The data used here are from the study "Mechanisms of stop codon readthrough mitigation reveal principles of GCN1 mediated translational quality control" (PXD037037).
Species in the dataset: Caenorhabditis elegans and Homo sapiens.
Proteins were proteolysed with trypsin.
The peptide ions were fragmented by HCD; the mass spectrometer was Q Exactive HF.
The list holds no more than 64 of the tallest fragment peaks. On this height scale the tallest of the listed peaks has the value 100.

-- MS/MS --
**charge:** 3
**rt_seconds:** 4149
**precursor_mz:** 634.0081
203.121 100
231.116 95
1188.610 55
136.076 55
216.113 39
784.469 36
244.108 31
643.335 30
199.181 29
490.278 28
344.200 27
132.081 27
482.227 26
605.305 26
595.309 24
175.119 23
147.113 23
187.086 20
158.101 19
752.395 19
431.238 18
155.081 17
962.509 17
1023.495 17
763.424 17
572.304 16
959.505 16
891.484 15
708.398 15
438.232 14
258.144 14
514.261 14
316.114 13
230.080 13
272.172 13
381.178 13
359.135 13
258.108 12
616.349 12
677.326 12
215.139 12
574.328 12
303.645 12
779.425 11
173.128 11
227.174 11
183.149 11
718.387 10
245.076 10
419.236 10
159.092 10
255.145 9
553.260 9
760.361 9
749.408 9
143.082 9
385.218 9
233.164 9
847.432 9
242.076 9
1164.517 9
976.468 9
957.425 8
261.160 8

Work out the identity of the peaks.
175.119 y1, 431.238 y4, 616.349 y5, 763.424 y6, 891.484 y7, 962.509 y8, 1188.610 y10, 643.335 y11^2+, 231.116 b2, 344.200 b3, 203.121 a2, 381.178 internal-GPPE, 385.218 internal-K(+57.02)AQ

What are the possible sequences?
MVIITGPPEAQFK(+57.02)AQGR 0.90